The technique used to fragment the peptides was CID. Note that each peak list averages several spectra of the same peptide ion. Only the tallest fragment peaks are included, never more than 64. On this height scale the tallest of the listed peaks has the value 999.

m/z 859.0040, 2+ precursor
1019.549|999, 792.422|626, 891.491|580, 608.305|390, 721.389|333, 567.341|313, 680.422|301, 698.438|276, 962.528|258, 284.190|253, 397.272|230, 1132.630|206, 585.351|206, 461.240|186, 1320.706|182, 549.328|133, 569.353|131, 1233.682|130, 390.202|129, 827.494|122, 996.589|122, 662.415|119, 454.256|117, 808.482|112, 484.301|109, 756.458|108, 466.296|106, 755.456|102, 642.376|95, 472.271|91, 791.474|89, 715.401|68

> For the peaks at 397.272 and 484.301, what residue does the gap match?
A residue mass of 87.032, that of serine (S), matches the observed gap of 87.029.

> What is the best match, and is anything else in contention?
VALLSTLGAVALFASQR (firm, 99%)

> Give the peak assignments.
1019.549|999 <y10>, 792.422|626 <y7>, 891.491|580 <y8>, 608.305|390 <y5>, 721.389|333 <y6>, 567.341|313 <b6-H2O>, 680.422|301 <b7-H2O>, 698.438|276 <b7>, 962.528|258 <y9>, 284.190|253 <b3>, 397.272|230 <b4>, 1132.630|206 <y11>, 585.351|206 <b6>, 461.240|186 <y4>, 1320.706|182 <y13>, 549.328|133 <n/a>, 569.353|131 <n/a>, 1233.682|130 <y12>, 390.202|129 <y3>, 827.494|122 <n/a>, 996.589|122 <b11>, 662.415|119 <n/a>, 454.256|117 <n/a>, 808.482|112 <b9-H2O>, 484.301|109 <b5>, 756.458|108 <n/a>, 466.296|106 <b5-H2O>, 755.456|102 <b8>, 642.376|95 <n/a>, 472.271|91 <n/a>, 791.474|89 <n/a>, 715.401|68 <n/a>

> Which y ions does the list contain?
y3, y4, y5, y6, y7, y8, y9, y10, y11, y12 and y13.

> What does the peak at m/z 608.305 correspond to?
m/z 608.305 is y5: the last 5 residues (FASQR), charge 1+.

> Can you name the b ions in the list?
b3, b4, b5, b6, b7, b8 and b11.

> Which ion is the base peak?
The signal at m/z 1019.549 corresponds to y10, namely the last 10 residues (GAVALFASQR), charge 1+.